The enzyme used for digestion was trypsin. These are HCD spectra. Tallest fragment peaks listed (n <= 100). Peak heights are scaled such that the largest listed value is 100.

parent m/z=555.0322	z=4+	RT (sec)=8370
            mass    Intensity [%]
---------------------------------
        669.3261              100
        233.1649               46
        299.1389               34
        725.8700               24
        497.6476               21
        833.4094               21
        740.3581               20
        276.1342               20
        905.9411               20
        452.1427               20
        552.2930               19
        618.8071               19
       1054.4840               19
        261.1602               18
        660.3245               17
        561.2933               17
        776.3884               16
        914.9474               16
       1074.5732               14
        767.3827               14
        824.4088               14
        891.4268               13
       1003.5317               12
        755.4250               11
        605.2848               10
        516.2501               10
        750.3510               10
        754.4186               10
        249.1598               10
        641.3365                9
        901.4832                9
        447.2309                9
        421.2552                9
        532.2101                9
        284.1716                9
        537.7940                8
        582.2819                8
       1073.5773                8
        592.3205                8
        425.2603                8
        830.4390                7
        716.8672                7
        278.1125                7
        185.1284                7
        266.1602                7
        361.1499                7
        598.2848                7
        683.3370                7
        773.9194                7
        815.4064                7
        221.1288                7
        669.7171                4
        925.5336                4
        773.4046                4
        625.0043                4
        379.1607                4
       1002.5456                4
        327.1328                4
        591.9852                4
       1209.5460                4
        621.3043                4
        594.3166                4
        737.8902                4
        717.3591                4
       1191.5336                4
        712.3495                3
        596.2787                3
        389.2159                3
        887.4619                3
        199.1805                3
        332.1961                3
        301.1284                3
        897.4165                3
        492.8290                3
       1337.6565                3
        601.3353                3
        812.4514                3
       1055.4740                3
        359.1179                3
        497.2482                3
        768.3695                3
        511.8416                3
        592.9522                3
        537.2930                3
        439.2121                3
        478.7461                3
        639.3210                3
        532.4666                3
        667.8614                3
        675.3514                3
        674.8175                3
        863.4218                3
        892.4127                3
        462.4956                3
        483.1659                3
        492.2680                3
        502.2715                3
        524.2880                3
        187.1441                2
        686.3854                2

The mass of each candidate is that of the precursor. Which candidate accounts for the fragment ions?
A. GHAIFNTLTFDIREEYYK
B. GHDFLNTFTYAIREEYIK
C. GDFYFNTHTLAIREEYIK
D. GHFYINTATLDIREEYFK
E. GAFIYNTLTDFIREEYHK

Candidate E. b and y ions that find a matching peak: 1 for A, 4 for B, 2 for C, 1 for D and 13 for E.

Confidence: 99%
Peak annotations: 266.1602 -> y2-H2O; 276.1342 -> b3; 284.1716 -> y2; 332.1961 -> int. AFI; 361.1499 -> int. YNT-H2O; 379.1607 -> int. YNT; 389.2159 -> b4; 447.2309 -> y3; 478.7461 -> y7-H2O++; 552.2930 -> y8-H2O++; 561.2933 -> y8++; 618.8071 -> y9++; 660.3245 -> y10-H2O++; 669.3261 -> y10++; 716.8672 -> y11-H2O++; 717.3591 -> y11-NH3++; 725.8700 -> y11++; 750.3510 -> b7-NH3; 767.3827 -> b7; 776.3884 -> y12++; 824.4088 -> y13-H2O++; 833.4094 -> y13++; 863.4218 -> b8-NH3; 905.9411 -> y14-H2O++; 914.9474 -> y14++; 1337.6565 -> y10